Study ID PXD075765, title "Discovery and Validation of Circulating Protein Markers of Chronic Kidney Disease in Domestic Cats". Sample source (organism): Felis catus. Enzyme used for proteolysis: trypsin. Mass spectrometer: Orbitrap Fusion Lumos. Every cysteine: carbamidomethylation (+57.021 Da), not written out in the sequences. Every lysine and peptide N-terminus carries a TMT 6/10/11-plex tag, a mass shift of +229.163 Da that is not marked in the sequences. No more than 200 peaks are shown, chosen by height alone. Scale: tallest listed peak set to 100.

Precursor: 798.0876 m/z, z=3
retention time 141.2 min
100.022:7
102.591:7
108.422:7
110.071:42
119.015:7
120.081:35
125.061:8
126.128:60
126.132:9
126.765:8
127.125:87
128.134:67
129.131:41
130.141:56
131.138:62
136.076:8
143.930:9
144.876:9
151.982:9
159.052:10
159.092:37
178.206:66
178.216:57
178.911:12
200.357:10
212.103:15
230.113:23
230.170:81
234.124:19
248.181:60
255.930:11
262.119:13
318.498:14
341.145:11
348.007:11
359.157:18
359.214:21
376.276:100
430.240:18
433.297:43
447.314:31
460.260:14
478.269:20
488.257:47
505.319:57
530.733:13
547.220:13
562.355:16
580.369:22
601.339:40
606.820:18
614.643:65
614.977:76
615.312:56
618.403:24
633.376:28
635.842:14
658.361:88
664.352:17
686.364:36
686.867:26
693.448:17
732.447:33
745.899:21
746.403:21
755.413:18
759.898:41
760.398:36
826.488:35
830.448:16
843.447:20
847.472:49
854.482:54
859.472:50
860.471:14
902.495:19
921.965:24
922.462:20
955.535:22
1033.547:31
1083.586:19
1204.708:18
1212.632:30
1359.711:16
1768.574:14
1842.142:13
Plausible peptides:
1. EQ(+0.98)IGPVTQEFWDNLEK [99%]
Molecular formula: C103[13C]8H168N22[15N]2O34
Monoisotopic mass: 2391.2364 Da
Precursor mass error: +1.9 ppm
Bond coverage: 15 of 15
Fragment ions: [(120.081, "imm F"), (126.128, "tag reporter"), (126.132, "tag reporter"), (127.125, "tag reporter"), (128.134, "tag reporter"), (129.131, "tag reporter"), (130.141, "tag reporter"), (131.138, "tag reporter"), (159.092, "imm W"), (230.170, "intact tag"), (341.145, "int TQE-H2O"), (359.157, "int TQE"), (359.214, "b(1)"), (376.276, "y(1)"), (460.260, "a(2)"), (488.257, "b(2)"), (505.319, "y(2)"), (601.339, "b(3)"), (618.403, "y(3)"), (658.361, "b(4)"), (732.447, "y(4)"), (755.413, "b(5)"), (826.488, "a(6)"), (830.448, "y(5)-NH3"), (847.472, "y(5)"), (854.482, "b(6)"), (955.535, "b(7)"), (1033.547, "y(6)"), (1083.586, "b(8)"), (1212.632, "b(9)"), (1359.711, "b(10)")]